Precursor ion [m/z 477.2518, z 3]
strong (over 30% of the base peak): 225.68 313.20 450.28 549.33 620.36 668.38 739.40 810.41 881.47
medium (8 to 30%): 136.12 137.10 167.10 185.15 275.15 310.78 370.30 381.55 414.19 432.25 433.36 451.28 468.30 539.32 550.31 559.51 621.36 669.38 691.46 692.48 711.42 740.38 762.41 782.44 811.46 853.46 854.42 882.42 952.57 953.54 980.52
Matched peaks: y1 = 185.15 | y3 = 313.20 | y4 = 450.28 | y5 = 549.33 | y5++ = 275.15 | y6 = 620.36 | y6++ = 310.78 | y7 = 691.46 | y8 = 762.41 | b4 = 468.30 | b5 = 539.32 | b6 = 668.38 | b7 = 739.40 | b7++ = 370.30 | b8 = 810.41 | b9 = 881.47 | b10 = 980.52 | b11++ = 559.51 | y1-H2O = 167.10 | y4-H2O or b9-H2O++ = 432.25 | y5 iso1 = 550.31 | y6 iso1 = 621.36 | b6 iso1 = 669.38 | b7 iso1 = 740.38 | b8 iso1 = 811.46 | b9 iso1 = 882.42
Peptide call: TR(+10.01)AEAEAAAVHGAR(+10.01), 0.99
Molecular formula: C45[13C]12H96N14[15N]8O20
Explained intensity: 73%
Precursor neutral mass: 1428.734 Da

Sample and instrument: The sample under study is from Homo sapiens. Spectra were acquired on Orbitrap Fusion. Expect fragment mass errors of up to 0.5 m/z.